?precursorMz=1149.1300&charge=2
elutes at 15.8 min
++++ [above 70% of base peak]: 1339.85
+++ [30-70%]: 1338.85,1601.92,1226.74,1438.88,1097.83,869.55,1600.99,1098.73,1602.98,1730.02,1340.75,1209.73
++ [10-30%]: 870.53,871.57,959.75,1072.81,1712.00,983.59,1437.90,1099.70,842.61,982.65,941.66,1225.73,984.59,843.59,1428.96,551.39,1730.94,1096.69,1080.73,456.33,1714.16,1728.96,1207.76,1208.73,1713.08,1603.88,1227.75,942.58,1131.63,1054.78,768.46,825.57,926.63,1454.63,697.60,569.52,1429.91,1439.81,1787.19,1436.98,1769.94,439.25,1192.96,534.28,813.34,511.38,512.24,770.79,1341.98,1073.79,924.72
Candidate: TILQIQYVLQN[+0.9840]LTQEHVQK
How sure: tentative
Runners-up: TILQIQYVLQ[+0.9840]NLTQEHVQK (tentative)
Same sequence; the site is what is uncertain.
Protein match: Caprin family member 2 (Caprin2, A0ABK0M449) | Protein's organism: Rattus norvegicus | Neutral mass: 2296.245 Da
Annotation, assuming the first: y4 511.38, y6 768.46, y7 869.55, y8 982.65, y9 1097.83, y10 1225.73, y11 1338.85, y12 1437.90, y13 1600.99, y14 1728.96, b4 456.33, b5 569.52, b6 697.60, b8 959.75, b9 1072.81, b12 1428.96, b15 1787.19, y10-H2O 1207.76, y14-NH3 1712.00, b5-H2O 551.39, b7-H2O 842.61, b8-H2O 941.66, b9-H2O 1054.78, b9 13C 1073.79, y9 13C 1098.73, b12 13C 1429.91, y14-NH3 13C 1713.08

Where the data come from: The biological material was derived from Rattus norvegicus. Sample details: strain: CHO; material: cells; genotype: stable expression of RNG140-GFP; treatment: anti-GFP immunoprecipitation; extract: immunoprecipitate, in-gel trypsin digest. The enzyme used for digestion was trypsin. Acquired on LTQ Orbitrap Elite. Low-resolution MS/MS; allow 0.5 m/z on fragment masses.